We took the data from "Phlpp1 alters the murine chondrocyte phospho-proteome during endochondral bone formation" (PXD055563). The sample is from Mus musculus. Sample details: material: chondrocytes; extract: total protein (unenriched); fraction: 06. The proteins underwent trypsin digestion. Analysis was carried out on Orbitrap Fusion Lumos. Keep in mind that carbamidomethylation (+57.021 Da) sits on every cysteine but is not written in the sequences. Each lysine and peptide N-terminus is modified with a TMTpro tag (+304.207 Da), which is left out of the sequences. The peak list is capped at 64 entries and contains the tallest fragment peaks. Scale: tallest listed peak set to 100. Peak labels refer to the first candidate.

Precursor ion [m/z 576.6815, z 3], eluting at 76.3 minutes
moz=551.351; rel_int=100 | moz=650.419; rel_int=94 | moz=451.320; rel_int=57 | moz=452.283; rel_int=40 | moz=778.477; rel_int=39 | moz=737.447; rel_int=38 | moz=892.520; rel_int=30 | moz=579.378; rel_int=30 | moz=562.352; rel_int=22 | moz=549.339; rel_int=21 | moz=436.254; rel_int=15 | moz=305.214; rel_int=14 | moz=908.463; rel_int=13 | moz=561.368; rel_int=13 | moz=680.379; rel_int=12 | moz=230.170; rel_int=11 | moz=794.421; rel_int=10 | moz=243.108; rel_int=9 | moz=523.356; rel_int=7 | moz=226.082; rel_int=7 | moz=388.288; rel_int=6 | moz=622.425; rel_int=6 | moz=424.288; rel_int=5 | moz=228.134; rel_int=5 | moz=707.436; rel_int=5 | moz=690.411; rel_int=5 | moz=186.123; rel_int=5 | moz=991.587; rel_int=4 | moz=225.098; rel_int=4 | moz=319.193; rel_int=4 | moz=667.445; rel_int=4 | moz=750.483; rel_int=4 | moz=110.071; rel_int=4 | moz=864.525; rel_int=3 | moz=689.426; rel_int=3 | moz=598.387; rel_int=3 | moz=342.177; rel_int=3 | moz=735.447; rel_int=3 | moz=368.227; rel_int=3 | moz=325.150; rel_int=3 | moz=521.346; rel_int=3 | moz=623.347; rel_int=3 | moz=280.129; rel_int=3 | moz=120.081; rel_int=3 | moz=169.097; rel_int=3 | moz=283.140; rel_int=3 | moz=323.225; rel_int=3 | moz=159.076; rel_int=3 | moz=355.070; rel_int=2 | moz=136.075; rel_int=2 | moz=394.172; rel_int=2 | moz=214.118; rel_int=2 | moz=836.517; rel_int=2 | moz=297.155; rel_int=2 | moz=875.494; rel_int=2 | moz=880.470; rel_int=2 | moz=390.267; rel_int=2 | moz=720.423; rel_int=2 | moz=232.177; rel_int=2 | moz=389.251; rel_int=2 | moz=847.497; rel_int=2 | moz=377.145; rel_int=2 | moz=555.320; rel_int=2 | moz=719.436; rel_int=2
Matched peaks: 120.081 -> immonium F | 159.076 -> internal SA | 186.123 -> internal NV-28 | 214.118 -> internal NV | 228.134 -> internal VQ | 243.108 -> internal QN | 305.214 -> intact tag | 342.177 -> internal VQN | 424.288 -> a1 | 451.320 -> y1 | 452.283 -> b1 | 523.356 -> a2 | 551.351 -> b2 | 561.368 -> y2-18 | 562.352 -> y2-17 | 579.378 -> y2 | 622.425 -> a3 | 650.419 -> b3 | 719.436 -> y4-18 | 720.423 -> y4-17 | 737.447 -> y4 | 750.483 -> a4 | 778.477 -> b4 | 836.517 -> y5 | 864.525 -> a5 | 875.494 -> b5-17 | 892.520 -> b5 | 991.587 -> b6
Candidates: {"FVVQNVSAQK": 0.99}
Modified residues: only the fixed ones; Calculated mass: 1727.0227 Da; Intensity explained: 76%; Bond coverage: 8 of 9; Order taken from the database: S7-A8
Another precursor seems to contribute: MIMNNIQQK, 3+, precursor 576.66. Ions: 549.339 -> b2 | 680.379 -> b3 | 707.436 -> y3 | 794.421 -> b4 | 908.463 -> b5